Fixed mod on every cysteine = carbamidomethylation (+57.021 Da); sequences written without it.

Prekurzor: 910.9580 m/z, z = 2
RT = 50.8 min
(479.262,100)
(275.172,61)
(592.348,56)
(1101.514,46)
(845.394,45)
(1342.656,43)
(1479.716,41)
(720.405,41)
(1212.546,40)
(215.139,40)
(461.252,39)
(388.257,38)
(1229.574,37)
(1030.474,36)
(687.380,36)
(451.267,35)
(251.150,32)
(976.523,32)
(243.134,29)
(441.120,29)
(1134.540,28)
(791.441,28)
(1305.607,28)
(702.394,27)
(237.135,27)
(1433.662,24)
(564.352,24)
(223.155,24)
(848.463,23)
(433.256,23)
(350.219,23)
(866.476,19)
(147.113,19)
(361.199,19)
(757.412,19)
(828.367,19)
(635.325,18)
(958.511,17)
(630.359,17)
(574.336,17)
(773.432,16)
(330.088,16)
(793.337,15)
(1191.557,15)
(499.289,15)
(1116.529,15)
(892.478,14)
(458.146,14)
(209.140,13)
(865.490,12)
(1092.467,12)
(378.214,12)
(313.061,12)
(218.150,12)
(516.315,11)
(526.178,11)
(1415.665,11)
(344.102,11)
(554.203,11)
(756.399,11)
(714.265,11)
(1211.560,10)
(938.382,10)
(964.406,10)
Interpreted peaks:
147.113,y1
845.394,y8
1030.474,y10
1101.514,y11
1229.574,y12
1342.656,y13
1479.716,y14
243.134,b2
479.262,b4
592.348,b5
720.405,b6
791.441,b7
848.463,b8
976.523,b9
828.367,y8-17
1211.560,y12-18
1212.546,y12-17
461.252,b4-18
574.336,b5-18
702.394,b6-18
773.432,b7-18
958.511,b9-18
215.139,a2
451.267,a4
564.352,a5
209.140,internal VH-28
223.155,internal HI-28
237.135,internal VH
251.150,internal HI
350.219,internal IVH
Best candidate: EIVHIQAGQCGNQIGS[Dehydrated]K
Certainty: favoured, 80%
Precursor neutral mass: 1819.901 Da

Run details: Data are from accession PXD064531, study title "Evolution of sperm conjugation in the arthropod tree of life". The protease used was trypsin. Instrument of acquisition: Orbitrap Fusion Lumos.